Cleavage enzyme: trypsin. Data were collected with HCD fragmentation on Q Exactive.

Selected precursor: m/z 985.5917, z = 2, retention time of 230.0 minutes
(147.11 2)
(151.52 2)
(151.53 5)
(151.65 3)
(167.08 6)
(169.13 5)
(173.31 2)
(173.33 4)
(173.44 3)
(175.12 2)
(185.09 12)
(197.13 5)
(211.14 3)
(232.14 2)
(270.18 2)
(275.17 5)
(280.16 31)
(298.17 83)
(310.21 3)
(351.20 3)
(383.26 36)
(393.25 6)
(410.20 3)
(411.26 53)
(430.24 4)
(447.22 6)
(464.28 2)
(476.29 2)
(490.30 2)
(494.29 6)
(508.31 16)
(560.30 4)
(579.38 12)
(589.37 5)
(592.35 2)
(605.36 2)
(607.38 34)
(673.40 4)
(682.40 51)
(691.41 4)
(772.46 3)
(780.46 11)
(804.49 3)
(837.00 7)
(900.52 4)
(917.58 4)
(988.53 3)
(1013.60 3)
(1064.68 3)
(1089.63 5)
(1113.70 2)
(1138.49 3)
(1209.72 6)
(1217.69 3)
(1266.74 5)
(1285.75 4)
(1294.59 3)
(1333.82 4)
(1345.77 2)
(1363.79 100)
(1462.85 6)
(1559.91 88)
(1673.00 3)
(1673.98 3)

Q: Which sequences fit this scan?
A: PSLLPVPGPVLQVLLGDGAK
ID confidence: very high

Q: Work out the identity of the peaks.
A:
  147.11 y1
  275.17 y3
  447.22 y5
  560.30 y6
  772.46 y8
  900.52 y9
  1013.60 y10
  1209.72 y12
  605.36 y12++
  1266.74 y13
  1363.79 y14
  682.40 y14++
  1462.85 y15
  1559.91 y16
  780.46 y16++
  1673.00 y17
  837.00 y17++
  185.09 b2
  298.17 b3
  411.26 b4
  508.31 b5
  607.38 b6
  1345.77 y14-H2O
  167.08 b2-H2O
  280.16 b3-H2O
  393.25 b4-H2O
  490.30 b5-H2O
  589.37 b6-H2O
  270.18 a3
  383.26 a4
  579.38 a6
  169.13 int. PV-CO
  197.13 int. PV
  211.14 int. LP
  310.21 int. LPV
  351.20 int. PVPG
  464.28 int. PGPVL

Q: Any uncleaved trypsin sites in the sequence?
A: Missed cleavages: none.

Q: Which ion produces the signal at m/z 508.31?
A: Ion: b5. m/z: 508.31. Corresponds to the first 5 residues (PSLLP), charge 1+.

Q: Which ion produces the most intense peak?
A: m/z 1363.79 is assigned as y14, that is, the last 14 residues (PGPVLQVLLGDGAK), charge 1+.

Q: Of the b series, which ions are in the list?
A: b2, b3, b4, b5 and b6.